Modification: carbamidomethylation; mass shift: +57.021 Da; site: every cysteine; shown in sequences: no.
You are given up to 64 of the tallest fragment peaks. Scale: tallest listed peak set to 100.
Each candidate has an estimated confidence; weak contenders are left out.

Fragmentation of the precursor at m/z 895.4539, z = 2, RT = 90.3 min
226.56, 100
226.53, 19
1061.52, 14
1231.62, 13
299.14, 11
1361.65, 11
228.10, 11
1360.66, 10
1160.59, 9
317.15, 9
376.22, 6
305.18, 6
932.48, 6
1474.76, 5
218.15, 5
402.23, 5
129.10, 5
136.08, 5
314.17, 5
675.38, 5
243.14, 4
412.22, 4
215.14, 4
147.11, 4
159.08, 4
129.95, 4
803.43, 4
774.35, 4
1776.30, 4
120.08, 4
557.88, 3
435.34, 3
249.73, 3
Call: TGSALEAVEEQWLASAK
Match confidence: high, 99%
Calculated mass: 1788.8894 Da; Precursor error: +2.2 ppm; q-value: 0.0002; Neutral mass: 1788.893 Da; Order taken from the database: T1-G2, S3-A4, W12-L13
Explained peaks: [(1061.52, "y9"), (1231.62, "y11"), (299.14, "b4-H2O"), (228.10, "b3-H2O"), (1360.66, "y12"), (1160.59, "y10"), (317.15, "b4"), (376.22, "y4"), (305.18, "y3"), (932.48, "y8"), (218.15, "y2"), (129.10, "y1-H2O"), (675.38, "y6"), (412.22, "b5-H2O"), (147.11, "y1"), (159.08, "b2"), (803.43, "y7")]

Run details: Organism of origin: Fomitopsis pinicola. The digestion used trypsin. Instrument used: Orbitrap Exploris 480.